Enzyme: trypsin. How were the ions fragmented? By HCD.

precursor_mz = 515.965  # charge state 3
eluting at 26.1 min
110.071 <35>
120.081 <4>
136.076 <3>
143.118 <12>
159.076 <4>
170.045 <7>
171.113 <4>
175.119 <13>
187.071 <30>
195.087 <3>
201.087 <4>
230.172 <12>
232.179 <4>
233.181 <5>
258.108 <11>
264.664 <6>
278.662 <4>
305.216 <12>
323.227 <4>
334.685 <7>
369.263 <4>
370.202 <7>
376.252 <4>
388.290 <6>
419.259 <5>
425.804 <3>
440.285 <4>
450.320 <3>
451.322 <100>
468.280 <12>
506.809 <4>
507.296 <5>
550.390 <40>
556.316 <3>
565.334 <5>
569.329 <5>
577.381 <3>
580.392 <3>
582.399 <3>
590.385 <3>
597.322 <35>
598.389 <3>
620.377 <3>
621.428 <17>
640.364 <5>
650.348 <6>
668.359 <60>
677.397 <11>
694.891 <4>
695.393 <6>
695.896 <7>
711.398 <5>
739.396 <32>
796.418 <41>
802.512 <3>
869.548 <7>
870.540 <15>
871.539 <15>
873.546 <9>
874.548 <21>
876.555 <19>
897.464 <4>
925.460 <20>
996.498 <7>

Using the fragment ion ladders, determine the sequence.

The precursor ion at m/z 515.965 carries charge 3+, so its neutral mass is 1544.873 Da.

With water plus a proton (19.018) as the starting point, the y ladder from the C-terminus reads:
y1 451.322: +432.304 = K(+304.21)
y2 550.390: +99.068 = V
y3 621.428: +71.038 = A
MH+ exceeds the last y ion by 924.45, corresponding to a stretch of undetermined residues

b series, read from the N-terminus, starting from a proton (1.007):
b1 468.280: +467.273 = Y with the terminal +304.21
b2 597.322: +129.042 = E
b3 668.359: +71.037 = A
b4 739.396: +71.037 = A
b5 796.418: +57.022 = G
b6 925.460: +129.042 = E
b7 996.498: +71.038 = A
MH+ minus water minus the last b ion: 531.37 = a gap (could be K(+304.21) + V, in either order)

We match the spectrum to [+304.2071]-YEAAGEAVK[+304.2071], calculated mass 1544.870 Da.

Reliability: near certain, 99%
Peaks accounted for: 136.076: imm(Y) | 143.118: int AV-28 | 159.076: int GE-28 | 171.113: int AV | 187.071: int GE | 201.087: int EA | 258.108: int AGE | 305.216: cleaved tag | 440.285: a1 | 451.322: y1 | 468.280: b1 | 550.390: y2 | 569.329: a2 | 597.322: b2 | 621.428: y3 | 640.364: a3 | 650.348: b3-18 | 668.359: b3 | 711.398: a4 | 739.396: b4 | 796.418: b5 | 897.464: a6 | 925.460: b6 | 996.498: b7